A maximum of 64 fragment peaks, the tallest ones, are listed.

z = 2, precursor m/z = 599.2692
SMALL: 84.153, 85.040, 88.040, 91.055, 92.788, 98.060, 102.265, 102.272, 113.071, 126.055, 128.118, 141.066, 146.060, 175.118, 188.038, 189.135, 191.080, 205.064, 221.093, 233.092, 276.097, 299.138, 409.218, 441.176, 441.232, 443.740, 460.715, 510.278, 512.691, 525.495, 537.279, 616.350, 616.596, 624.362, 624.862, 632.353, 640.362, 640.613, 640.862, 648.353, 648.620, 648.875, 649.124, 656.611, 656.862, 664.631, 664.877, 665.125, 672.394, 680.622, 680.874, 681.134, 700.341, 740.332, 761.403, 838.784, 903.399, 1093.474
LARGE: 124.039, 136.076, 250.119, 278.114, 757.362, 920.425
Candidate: NYYGYQGYR(me)
Certainty: 0.99
Chemical formula: C56H72N14O16
Share of listed intensity explained: 56%
Cleavages seen: 6 of 8
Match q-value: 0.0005
Protein: Heterogeneous nuclear ribonucleoprotein U-like protein 2 (HNRNPUL2, Q1KMD3)
Location: 739-747
Residues whose order the peaks leave open: N1-Y2, G7-Y8
Peak assignments:
250.119,a2
920.425,y7
757.362,y6
136.076,imm Y
278.114,b2
441.176,b3
537.279,y4
700.341,y5
409.218,y3
189.135,y1
903.399,y7-NH3
740.332,y6-NH3
460.715,y7(2+)
221.093,int(YG)

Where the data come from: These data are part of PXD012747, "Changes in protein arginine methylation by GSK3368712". Source organism: Homo sapiens. Urea lysis, reduction, alkylation, trypsin digestion, C18 desalting; immunoaffinity enrichment (MethylScan) with mono-methyl, asymmetric and symmetric dimethyl arginine motif antibodies; STAGE tip cleanup, secondary trypsin digest; label-free LC-MS/MS on Orbitrap Fusion Lumos. Digestion enzyme: trypsin. Fragmentation type: HCD.